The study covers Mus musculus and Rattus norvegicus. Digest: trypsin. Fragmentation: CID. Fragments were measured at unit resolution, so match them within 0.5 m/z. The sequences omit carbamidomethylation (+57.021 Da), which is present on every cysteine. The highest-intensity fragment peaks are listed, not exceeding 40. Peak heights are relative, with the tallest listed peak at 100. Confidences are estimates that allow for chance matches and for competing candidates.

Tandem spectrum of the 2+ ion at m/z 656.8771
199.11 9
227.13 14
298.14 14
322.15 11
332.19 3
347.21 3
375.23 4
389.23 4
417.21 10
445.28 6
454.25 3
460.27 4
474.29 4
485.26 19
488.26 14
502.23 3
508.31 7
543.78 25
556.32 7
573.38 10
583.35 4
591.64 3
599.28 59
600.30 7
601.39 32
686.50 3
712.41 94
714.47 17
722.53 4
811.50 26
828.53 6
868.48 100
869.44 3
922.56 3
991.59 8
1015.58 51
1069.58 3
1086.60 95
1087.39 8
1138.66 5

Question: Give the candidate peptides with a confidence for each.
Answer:
  IIAFGVLNYFR [high]

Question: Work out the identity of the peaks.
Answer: 199.11 = a2 | 227.13 = b2 | 298.14 = b3 | 322.15 = y2 | 417.21 = a4 | 445.28 = b4 | 474.29 = a5 | 485.26 = y3 | 502.23 = b5 | 508.31 = y8++ | 543.78 = y9++ | 573.38 = a6 | 583.35 = b6-H2O | 599.28 = y4 | 601.39 = b6 | 686.50 = a7 | 712.41 = y5 | 714.47 = b7 | 811.50 = y6 | 828.53 = b8 | 868.48 = y7 | 869.44 = y7 isotope | 991.59 = b9 | 1015.58 = y8 | 1069.58 = y9-NH3 | 1086.60 = y9 | 1138.66 = b10